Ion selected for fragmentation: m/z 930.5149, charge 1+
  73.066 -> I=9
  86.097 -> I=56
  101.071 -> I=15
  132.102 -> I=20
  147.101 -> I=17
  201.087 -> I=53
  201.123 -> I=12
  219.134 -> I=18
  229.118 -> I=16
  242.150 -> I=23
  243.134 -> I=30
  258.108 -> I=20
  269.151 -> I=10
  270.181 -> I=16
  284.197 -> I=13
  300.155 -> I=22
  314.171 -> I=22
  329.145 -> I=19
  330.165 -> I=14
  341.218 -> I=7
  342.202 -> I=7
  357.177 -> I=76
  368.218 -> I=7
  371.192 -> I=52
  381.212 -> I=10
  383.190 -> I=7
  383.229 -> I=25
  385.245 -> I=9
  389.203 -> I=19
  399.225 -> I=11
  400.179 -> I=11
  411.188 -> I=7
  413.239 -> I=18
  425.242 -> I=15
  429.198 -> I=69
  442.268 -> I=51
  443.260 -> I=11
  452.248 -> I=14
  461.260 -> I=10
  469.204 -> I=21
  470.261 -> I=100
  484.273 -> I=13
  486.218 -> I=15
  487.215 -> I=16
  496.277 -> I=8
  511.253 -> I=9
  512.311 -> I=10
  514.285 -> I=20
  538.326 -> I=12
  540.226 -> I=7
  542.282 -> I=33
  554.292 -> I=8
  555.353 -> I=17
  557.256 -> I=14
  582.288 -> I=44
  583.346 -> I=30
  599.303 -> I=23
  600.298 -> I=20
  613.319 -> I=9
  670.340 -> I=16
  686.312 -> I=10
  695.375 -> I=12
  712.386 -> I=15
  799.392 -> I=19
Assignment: AEVGIIESI
Certainty: 70%
Not ruled out: none of these (30%)
Explained peaks:
m/z 86.097: L/I immonium
m/z 132.102: y(1)
m/z 201.087: b(2)
m/z 201.123: y(2)-H2O
m/z 219.134: y(2)
m/z 270.181: VGI internal
m/z 284.197: GII internal
m/z 300.155: b(3)
m/z 330.165: y(3)-H2O
m/z 357.177: b(4)
m/z 399.225: EVGI internal
m/z 413.239: GIIE internal
m/z 442.268: a(5)
m/z 452.248: b(5)-H2O
m/z 461.260: y(4)
m/z 470.261: b(5)
m/z 555.353: a(6)
m/z 583.346: b(6)
m/z 712.386: b(7)

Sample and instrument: Organism: Homo sapiens. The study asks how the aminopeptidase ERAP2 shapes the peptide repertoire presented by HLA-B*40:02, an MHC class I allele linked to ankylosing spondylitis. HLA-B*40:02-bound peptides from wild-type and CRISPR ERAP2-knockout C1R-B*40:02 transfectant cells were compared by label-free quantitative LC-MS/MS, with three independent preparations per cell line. There was no protease digestion in this experiment. The measurements used Q Exactive as the mass spectrometer and HCD for fragmentation.